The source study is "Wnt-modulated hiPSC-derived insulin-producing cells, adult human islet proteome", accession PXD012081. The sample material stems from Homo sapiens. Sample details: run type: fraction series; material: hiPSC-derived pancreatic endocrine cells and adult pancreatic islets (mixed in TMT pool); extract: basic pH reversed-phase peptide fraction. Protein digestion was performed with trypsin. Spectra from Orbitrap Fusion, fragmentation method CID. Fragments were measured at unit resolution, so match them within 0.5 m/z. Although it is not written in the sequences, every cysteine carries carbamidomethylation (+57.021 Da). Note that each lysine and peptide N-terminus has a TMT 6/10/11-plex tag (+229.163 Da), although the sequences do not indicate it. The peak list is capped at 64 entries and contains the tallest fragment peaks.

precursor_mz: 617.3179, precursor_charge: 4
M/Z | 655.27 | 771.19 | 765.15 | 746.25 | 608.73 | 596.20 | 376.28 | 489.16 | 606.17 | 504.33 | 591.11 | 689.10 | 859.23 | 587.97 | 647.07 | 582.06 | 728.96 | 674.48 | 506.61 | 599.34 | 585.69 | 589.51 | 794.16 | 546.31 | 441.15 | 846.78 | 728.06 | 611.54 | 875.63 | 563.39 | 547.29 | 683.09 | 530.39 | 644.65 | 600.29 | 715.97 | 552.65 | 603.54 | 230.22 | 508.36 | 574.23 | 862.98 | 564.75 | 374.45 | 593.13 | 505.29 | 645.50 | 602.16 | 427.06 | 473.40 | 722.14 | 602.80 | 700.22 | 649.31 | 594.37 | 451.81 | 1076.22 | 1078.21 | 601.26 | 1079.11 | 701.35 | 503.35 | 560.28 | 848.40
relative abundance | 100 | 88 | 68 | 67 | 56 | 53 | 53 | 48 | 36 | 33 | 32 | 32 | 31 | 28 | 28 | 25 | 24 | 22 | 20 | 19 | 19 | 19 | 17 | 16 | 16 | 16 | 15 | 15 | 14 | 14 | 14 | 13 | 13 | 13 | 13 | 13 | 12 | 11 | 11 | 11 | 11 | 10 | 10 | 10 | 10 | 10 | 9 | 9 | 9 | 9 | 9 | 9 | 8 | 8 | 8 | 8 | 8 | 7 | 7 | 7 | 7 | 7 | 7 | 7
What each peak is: b12^3+ = 655.27, b15^3+ = 765.15, b10^2+ = 746.25, y4 = 504.33, b7^2+ = 587.97, y9^2+ = 647.07, b6^2+ = 506.61, y11^2+ = 794.16, y7^2+ = 546.31, y12^2+ = 875.63, y4 13C = 505.29
Hits:
- RPYAYMYNSDKDTVER (prob. 99%)
Molecular formula: C103[13C]8H170N26[15N]2O33S
Theoretical neutral mass: 2465.2415 Da
Precursor mass error: +0.4 ppm
Intensity explained: 30%
Cleavages seen: 8 of 15
Protein match: Kinesin-like protein KIF1A (KIF1A, Q12756)
Organism: Homo sapiens
Neutral mass: 2465.242 Da
Residues the ladder does not order: R1-A4, N8-S9, K11-D12, T13-E15